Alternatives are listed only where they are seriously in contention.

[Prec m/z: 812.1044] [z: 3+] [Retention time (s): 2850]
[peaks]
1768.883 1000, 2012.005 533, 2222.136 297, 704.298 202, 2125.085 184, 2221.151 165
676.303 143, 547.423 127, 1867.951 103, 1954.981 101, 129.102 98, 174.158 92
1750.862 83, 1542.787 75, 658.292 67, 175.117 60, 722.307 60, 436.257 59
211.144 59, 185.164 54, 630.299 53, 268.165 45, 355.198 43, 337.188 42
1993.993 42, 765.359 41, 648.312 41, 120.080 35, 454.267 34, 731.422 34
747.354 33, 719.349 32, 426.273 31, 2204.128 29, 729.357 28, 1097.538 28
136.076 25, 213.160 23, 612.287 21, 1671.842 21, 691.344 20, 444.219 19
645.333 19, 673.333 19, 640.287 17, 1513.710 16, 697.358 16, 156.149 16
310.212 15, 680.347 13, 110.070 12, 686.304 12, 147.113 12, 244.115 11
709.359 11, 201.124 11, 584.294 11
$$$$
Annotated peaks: 175.117 y1 +R | 444.219 y4 +PGD | 729.357 y6 +ER | 1542.787 y14 | 1671.842 y15 +E | 1768.883 y16 +P | 1867.951 y17 +V | 1954.981 y18 +S | 2012.005 y19 +G | 2125.085 y20 +L | 2222.136 y21 +P | 213.160 b2 +VL | 310.212 b3 +P | 1750.862 y16-H2O | 1993.993 y19-H2O | 2204.128 y21-H2O | 185.164 a2 | 201.124 int. IS | 211.144 int. LP | 268.165 int. PLG | 355.198 int. PLGS | 454.267 int. PLGSV
Peptide call: VLPLGSVPEGTIISNVEERPGDR
Probability correct: 99%
Not ruled out: none
Calculated monoisotopic mass: 2433.2864 Da
Peptide ends: one end was not made by the enzyme

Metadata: The proteins underwent trypsin digestion.